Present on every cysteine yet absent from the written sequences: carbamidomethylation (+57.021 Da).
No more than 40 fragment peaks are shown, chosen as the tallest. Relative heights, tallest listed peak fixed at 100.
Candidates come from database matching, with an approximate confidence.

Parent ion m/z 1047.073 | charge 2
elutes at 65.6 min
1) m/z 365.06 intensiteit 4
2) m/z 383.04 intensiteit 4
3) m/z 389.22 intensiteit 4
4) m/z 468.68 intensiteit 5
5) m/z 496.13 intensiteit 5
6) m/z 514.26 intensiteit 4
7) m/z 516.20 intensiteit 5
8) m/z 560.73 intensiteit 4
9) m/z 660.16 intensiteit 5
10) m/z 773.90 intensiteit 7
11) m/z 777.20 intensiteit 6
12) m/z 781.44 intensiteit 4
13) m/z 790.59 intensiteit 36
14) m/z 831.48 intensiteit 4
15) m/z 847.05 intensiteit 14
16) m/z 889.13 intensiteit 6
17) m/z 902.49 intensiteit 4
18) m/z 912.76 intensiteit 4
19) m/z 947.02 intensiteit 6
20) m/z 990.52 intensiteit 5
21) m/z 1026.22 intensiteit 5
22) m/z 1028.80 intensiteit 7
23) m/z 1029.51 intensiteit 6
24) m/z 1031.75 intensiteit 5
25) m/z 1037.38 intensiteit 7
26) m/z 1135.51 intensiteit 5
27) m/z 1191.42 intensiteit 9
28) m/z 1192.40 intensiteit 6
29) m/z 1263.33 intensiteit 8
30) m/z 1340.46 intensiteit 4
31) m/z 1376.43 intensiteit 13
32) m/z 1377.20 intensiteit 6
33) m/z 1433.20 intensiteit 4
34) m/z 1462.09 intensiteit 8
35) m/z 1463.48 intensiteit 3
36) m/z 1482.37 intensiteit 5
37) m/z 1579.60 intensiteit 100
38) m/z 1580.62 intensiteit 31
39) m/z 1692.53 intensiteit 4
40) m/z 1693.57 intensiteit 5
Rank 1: SLTVIPYKCEVSSLAGALGK
Confidence in the match: 99%
Modified residues: only the fixed ones
Molecular formula: C93H157N23O29S
Calculated monoisotopic mass: 2092.1238 Da
Backbone bonds with an ion: 5 of 19
Protein match: Nucleolar protein 11 (NOL11, Q9H8H0)
Measured neutral mass: 2092.131 Da
Fragment ions:
| m/z | ion |
|---|---|
| 383.04 | b4-H2O |
| 496.13 | b5-H2O |
| 514.26 | b5 |
| 516.20 | y6 |
| 660.16 | y13^2+ |
| 790.59 | y15^2+ |
| 847.05 | y16^2+ |
| 947.02 | y18^2+ |
| 1191.42 | y12 or b10 |
| 1579.60 | y15 |
| 1580.62 | y15 isotope |

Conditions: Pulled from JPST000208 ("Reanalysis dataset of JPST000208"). The sample was prepared from Homo sapiens. Conditions of this sample: material: cultured cells; health: colorectal cancer; mixed cell lines: SW480 (non-metastatic) and SW620 (metastatic). Enzyme: trypsin. Instrument for these spectra: LTQ Orbitrap Velos. Fragment tolerance: 0.5 m/z.